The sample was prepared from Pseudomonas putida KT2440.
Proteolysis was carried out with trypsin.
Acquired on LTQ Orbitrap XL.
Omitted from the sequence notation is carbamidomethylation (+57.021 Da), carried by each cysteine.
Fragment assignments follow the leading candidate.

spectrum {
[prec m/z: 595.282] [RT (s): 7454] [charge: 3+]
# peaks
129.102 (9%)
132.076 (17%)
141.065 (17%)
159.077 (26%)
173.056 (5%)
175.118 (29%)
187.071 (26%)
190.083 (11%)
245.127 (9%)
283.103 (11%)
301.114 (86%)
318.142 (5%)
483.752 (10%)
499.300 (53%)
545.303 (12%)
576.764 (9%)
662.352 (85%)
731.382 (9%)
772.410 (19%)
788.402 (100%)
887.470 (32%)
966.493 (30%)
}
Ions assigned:
175.12  y1 +R
499.30  y5
772.41  y7 +CL
966.49  y9 +GH
483.75  y9++
662.35  y12++ +PFI
187.07  b2 +GE
301.11  b3 +N
283.10  b3-H2O
159.08  a2
245.13  internal PF
Leading candidate: GENCPFIGHCLPGAVR
Assignment confidence: probable, 90%
Modifications: only the fixed ones; Explained intensity: 63%; Bonds covered: 7 of 15; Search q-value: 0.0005; Precursor neutral mass: 1782.824 Da